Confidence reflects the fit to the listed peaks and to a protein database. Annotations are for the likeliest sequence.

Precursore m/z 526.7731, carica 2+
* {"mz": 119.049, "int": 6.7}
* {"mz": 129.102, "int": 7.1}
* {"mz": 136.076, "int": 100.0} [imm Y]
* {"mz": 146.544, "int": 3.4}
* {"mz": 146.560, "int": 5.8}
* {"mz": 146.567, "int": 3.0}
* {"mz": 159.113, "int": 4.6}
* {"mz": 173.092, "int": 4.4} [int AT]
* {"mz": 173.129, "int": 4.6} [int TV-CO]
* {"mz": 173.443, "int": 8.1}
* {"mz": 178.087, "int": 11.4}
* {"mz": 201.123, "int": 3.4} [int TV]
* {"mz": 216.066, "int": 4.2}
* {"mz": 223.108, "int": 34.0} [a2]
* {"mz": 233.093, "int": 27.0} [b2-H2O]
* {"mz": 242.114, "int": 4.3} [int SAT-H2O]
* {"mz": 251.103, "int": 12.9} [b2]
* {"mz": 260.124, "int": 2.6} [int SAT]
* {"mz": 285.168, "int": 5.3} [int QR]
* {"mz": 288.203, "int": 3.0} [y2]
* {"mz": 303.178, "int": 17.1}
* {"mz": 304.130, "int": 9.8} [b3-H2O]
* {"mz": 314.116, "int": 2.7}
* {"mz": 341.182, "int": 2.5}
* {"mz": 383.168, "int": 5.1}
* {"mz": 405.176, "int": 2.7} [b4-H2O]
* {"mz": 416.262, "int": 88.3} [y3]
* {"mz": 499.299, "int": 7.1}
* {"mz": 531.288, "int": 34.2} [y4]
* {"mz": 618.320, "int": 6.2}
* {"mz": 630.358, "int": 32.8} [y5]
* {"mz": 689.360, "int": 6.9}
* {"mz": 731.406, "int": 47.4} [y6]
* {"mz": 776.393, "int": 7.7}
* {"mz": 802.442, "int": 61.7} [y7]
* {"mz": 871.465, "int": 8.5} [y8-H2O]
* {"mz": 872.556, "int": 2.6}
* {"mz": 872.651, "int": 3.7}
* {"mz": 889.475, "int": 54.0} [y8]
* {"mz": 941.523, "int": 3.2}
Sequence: YSATVDQRL [near certain, 99%]
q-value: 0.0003 | From protein: 26S proteasome non-ATPase regulatory subunit 12 (PSMD12, O00232) | Protein positions: 20-28 | Species: Homo sapiens | Measured neutral mass: 1051.532 Da | Order not fixed by the main ion series: R8-L9

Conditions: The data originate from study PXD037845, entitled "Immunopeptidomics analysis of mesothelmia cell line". The biological source of the sample is Homo sapiens. No protease step here; the peptides were measured undigested. Which instrument? Orbitrap Fusion.